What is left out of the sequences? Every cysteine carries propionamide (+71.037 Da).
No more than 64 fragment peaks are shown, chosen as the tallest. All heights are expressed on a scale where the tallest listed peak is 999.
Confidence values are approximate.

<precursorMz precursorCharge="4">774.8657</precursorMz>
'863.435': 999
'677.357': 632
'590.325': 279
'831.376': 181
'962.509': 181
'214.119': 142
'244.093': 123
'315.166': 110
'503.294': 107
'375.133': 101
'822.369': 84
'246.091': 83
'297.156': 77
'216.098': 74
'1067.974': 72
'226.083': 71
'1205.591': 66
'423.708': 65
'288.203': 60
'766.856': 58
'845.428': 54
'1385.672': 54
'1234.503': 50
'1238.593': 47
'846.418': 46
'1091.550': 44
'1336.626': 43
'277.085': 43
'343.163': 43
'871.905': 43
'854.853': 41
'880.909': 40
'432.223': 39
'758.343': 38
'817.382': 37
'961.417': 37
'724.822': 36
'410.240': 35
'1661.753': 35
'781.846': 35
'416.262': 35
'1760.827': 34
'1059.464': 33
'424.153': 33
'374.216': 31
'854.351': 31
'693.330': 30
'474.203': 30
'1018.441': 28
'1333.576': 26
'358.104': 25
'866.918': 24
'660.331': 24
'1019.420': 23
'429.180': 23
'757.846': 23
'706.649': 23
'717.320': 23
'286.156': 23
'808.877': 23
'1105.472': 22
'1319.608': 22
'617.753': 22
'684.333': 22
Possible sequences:
1) VNTLSQELHSEFM(ox)EVMNEVWSSSQIR, probability 99%
Modified residues: oxidation on M13 | Elemental formula: C132H206N36O46S2 | Monoisotopic mass: 3095.4328 Da | Backbone bonds with an ion: 16 of 25 | Observed mass: 3095.434 Da
Annotated peaks:
288.203 → y2
416.262 → y3
503.294 → y4
590.325 → y5
677.357 → y6
863.435 → y7
432.223 → y7^2
962.509 → y8
1091.550 → y9
1205.591 → y10
1336.626 → y11
214.119 → b2
315.166 → b3
1238.593 → b11
1385.672 → b12
693.330 → b12^2
766.856 → b13^2
1661.753 → b14
831.376 → b14^2
1760.827 → b15
880.909 → b15^2
1067.974 → b18^2
660.331 → y6-NH3
845.428 → y7-H2O
846.418 → y7-NH3
423.708 → y7-NH3^2
1319.608 → y11-NH3
297.156 → b3-H2O
410.240 → b4-H2O
684.333 → b12-H2O^2
757.846 → b13-H2O^2
758.343 → b13-NH3^2
822.369 → b14-H2O^2
871.905 → b15-H2O^2
1059.464 → b18-NH3^2
216.098 → int NT
226.083 → int NE-H2O
244.093 → int NE
246.091 → int MN
277.085 → int M(ox)E
286.156 → int VW
343.163 → int NEV
375.133 → int MNE
424.153 → int EFM(ox)
474.203 → int EVMN

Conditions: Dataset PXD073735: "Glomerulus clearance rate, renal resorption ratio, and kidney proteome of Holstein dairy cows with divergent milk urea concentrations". Sample organism: Bos taurus. Proteolysis was carried out with trypsin. Instrument | Q Exactive HF.